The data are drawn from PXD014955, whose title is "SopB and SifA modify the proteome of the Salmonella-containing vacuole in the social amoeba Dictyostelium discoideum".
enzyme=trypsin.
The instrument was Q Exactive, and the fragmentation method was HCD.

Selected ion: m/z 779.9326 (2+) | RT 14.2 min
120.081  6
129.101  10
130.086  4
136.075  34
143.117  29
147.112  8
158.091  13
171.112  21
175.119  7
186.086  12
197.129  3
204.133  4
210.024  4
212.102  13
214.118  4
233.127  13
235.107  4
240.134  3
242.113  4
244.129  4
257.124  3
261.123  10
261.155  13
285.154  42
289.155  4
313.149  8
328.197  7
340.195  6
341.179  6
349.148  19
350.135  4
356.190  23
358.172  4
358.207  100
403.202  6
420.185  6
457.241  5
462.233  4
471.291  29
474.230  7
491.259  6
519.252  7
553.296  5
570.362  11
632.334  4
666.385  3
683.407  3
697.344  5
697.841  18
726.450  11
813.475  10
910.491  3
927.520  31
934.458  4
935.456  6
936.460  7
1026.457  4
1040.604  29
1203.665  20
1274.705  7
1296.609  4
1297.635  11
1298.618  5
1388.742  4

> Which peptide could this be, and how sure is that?
AVNAYLNSGVVLPNK [secure, 99%]

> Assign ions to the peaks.
129.10 = y1-H2O; 130.09 = y1-NH3; 136.08 = immonium Y; 143.12 = a2; 147.11 = y1; 158.09 = int(NA-CO); 171.11 = b2; 186.09 = int(NA); 212.10 = int(PN); 214.12 = int(VN); 235.11 = int(AY); 244.13 = y2-NH3; 261.16 = y2; 285.15 = b3; 328.20 = a4; 340.20 = y3-H2O; 341.18 = y3-NH3; 349.15 = int(NAY); 356.19 = b4; 358.17 = int(NSGV); 358.21 = y3; 462.23 = int(NAYL); 471.29 = y4; 491.26 = a5; 519.25 = b5; 570.36 = y5; 632.33 = b6; 726.45 = y7; 813.48 = y8; 910.49 = y9-NH3; 927.52 = y9; 1040.60 = y10; 1203.67 = y11; 1274.71 = y12; 1388.74 = y13

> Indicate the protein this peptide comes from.
Peptidase S53 domain-containing protein (DDB_G0290333, Q54G77, Dictyostelium discoideum), residues 458 to 472.

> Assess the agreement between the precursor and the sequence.
Referenced to the computed m/z of 779.9330, the error is -0.5 ppm.

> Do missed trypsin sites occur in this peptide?
No missed cleavages.

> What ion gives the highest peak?
Assignment for m/z 358.207: y3, i.e. the last 3 residues (PNK), charge 1+.